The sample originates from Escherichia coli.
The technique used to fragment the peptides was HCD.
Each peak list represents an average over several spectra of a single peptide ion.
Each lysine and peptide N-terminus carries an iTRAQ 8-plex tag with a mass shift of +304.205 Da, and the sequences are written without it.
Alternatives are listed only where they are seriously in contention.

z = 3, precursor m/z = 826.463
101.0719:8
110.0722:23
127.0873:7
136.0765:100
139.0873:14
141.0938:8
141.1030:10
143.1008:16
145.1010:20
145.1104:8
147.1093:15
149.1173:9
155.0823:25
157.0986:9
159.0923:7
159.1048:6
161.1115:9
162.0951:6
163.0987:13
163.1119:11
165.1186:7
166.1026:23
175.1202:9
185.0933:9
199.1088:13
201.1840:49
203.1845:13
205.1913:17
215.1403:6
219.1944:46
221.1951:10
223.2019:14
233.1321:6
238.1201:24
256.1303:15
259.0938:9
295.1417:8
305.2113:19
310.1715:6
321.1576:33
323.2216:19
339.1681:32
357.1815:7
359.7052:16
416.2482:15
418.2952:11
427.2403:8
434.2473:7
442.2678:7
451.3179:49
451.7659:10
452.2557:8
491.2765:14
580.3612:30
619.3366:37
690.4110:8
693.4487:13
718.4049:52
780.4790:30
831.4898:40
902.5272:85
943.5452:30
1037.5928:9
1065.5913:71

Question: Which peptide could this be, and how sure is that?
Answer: GEQVLAYPGTTLYSLEK
ID confidence: 99%

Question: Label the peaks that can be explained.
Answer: 101.07 immonium Q, 127.09 int PG-CO, 136.08 immonium Y, 155.08 int PG, 215.14 int TL, 238.12 int PGT-H2O, 256.13 int PGT, 305.21 tag ion, 339.17 int EQV-H2O, 357.18 int EQV, 451.32 y1, 491.28 b2, 580.36 y2, 619.34 b3, 690.41 a4, 693.45 y3, 718.40 b4, 780.48 y4, 831.49 b5, 902.53 b6, 943.55 y5, 1037.59 a7, 1065.59 b7